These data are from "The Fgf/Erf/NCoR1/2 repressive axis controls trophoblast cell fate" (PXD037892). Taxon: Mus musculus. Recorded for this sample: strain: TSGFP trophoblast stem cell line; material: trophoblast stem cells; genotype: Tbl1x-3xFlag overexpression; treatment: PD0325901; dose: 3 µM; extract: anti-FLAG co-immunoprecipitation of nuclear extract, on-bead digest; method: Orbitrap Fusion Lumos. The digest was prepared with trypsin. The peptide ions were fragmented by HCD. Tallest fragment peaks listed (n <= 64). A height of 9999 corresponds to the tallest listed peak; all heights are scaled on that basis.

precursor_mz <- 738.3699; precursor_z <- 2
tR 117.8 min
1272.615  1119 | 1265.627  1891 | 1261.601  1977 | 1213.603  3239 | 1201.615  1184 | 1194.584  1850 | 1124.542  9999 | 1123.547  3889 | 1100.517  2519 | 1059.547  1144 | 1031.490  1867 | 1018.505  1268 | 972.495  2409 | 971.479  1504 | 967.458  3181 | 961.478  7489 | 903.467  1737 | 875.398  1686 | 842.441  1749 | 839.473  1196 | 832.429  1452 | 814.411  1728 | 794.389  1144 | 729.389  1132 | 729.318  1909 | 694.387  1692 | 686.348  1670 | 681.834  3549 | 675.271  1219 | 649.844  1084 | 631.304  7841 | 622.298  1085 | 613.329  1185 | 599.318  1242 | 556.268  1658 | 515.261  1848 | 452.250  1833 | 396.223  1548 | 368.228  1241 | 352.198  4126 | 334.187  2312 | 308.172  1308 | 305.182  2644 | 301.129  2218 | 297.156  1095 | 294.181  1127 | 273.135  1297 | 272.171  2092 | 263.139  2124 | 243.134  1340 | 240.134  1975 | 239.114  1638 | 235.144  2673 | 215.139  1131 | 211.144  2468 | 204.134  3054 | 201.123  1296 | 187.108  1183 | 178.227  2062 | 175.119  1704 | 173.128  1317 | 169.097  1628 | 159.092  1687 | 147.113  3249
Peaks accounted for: 147.113 is y1 +K, 204.134 is y2 +G, 305.182 is y3 +T, 452.250 is y4 +F, 599.318 is y5 +F, 686.348 is y6 +S, 814.411 is y7 +Q, 961.478 is y8 +F, 1124.542 is y9 +Y, 1261.601 is y10 +H, 631.304 is y10++, 681.834 is y11++ +T, 215.139 is b2 +LT, 352.198 is b3 +H, 515.261 is b4 +Y, 1272.615 is b10, 187.108 is y2-NH3, 622.298 is y10-H2O++, 334.187 is b3-H2O, 239.114 is TH internal, 273.135 is HY-CO internal, 301.129 is HY internal
Peptide: LTHYFQSFFTGK
Reliability: near certain
Also possible: none close
PTMs: none | Elemental formula: C72H98N16O18 | Theoretical neutral mass: 1474.7245 Da | Explained intensity: 47% | Bond coverage: 11 of 11 | Protein match: Kinesin-like protein KIF20B (Kif20b, Q80WE4) | Position in protein: 434-445 | Neutral mass: 1474.725 Da